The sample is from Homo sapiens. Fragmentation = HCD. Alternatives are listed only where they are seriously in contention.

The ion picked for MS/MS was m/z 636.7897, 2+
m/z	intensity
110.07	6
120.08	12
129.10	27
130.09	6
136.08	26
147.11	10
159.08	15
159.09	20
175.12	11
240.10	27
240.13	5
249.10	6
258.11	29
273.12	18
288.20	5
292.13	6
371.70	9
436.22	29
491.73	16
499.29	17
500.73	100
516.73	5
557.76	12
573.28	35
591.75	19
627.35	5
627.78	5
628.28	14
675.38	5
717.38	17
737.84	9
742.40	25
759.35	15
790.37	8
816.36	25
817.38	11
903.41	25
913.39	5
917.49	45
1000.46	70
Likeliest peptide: TGNPSGWHSSSR (0.99)
Mass error: +0.4 ppm
Explained intensity: 51%
Protein match: Vasculin-like protein 1 (GPBP1L1, Q9HC44)
Location: 90-101
Observed mass: 1271.565 Da
Marked peaks: 175.12 -> y1, 436.22 -> y4, 573.28 -> y5, 759.35 -> y6, 903.41 -> y8, 1000.46 -> y9, 500.73 -> y9 2+, 557.76 -> y10 2+, 159.08 -> b2, 273.12 -> b3, 491.73 -> y9-H2O 2+, 628.28 -> precursor-NH3 2+, 110.07 -> imm(H), 159.09 -> imm(W)